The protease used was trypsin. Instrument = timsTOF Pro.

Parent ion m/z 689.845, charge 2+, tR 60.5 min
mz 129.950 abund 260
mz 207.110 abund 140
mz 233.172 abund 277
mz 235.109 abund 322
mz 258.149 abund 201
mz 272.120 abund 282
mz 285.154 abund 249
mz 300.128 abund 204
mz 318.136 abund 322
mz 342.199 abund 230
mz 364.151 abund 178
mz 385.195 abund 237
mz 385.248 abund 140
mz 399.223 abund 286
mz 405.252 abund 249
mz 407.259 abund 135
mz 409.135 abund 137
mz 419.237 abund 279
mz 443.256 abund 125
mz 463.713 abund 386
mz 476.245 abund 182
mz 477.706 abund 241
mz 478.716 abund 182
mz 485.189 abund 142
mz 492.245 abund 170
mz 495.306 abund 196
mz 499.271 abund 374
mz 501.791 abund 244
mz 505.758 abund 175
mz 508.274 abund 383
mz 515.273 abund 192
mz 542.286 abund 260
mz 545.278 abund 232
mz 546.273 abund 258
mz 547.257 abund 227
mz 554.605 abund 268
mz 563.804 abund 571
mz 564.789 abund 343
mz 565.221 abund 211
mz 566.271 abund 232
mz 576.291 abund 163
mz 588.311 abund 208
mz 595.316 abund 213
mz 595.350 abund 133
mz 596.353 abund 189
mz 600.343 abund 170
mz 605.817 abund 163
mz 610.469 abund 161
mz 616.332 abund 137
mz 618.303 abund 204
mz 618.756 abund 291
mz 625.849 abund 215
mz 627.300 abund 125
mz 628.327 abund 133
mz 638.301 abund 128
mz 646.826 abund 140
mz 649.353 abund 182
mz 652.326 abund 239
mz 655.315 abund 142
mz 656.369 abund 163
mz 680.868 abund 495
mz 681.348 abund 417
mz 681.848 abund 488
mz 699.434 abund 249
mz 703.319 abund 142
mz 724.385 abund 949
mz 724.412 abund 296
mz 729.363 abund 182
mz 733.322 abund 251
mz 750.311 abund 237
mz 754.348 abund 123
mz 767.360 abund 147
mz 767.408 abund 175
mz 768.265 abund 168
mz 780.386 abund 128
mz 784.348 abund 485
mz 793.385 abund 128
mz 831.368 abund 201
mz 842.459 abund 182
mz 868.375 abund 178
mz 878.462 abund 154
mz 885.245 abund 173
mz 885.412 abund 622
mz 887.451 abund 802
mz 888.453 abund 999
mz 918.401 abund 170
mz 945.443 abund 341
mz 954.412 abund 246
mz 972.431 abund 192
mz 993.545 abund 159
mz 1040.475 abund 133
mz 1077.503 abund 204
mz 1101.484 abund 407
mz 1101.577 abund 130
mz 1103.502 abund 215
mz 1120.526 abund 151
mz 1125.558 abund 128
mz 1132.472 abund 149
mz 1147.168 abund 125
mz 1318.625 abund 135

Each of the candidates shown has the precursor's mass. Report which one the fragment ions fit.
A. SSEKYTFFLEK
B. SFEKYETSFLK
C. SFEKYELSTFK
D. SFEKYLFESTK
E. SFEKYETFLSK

The answer is SFEKYETSFLK, option B. The number of matched b and y ions is 0 for A, 12 for B, 9 for C, 8 for D and 10 for E.

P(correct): 99%
Explained peaks: 407.259 -> y3; 595.350 -> y5; 724.385 -> y6; 887.451 -> y7; 508.274 -> y8++; 235.109 -> b2; 364.151 -> b3; 492.245 -> b4; 655.315 -> b5; 784.348 -> b6; 885.412 -> b7; 972.431 -> b8; 499.271 -> y8-H2O++; 868.375 -> b7-NH3; 954.412 -> b8-H2O; 477.706 -> b8-H2O++; 1101.484 -> b9-H2O; 207.110 -> a2; 681.348 -> precursor-NH3++; 681.848 -> precursor-NH3++ isotope